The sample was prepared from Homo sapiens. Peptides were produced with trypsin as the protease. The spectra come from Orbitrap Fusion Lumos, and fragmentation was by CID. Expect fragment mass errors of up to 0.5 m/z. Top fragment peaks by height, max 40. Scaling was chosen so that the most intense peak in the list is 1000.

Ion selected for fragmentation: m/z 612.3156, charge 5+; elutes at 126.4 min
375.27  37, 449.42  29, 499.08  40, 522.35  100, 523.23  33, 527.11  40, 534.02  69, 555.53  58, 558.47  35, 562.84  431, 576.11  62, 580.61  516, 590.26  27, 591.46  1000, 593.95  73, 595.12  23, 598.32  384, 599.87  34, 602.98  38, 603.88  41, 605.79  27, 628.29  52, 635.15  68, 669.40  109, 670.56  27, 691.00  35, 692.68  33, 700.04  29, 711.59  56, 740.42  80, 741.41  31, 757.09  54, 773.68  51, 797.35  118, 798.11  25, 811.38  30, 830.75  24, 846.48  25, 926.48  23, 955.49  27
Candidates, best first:
* [+229.1629]-RVPSIDVLC[+57.0215]NEFHTPHDAAFFLSR (confidence 99%)
PTMs: a TMT 6/10/11-plex tag on the N-terminus and carbamidomethylation on C9
Calculated monoisotopic mass: 3056.5493 Da
Share of listed intensity explained: 15%
Cleavages seen: 6 of 23
From protein: THO complex subunit 2 (THOC2, Q8NI27)
Protein positions: 796-819
Organism: Homo sapiens
Measured neutral mass: 3056.542 Da
Order not fixed by the main ion series: R1-F12, H13-H16, A19-F20, L22-R24
Peaks accounted for: 375.27 [y3 +LSR] | 522.35 [y4 +F] | 740.42 [y6 +AF] | 811.38 [y7 +A] | 926.48 [y8 +D] | 700.04 [y12^2+] | 669.40 [y5 or b4] | 797.35 [y20^3+ or b19^3+] | 523.23 [y4 isotope] | 741.41 [y6 isotope]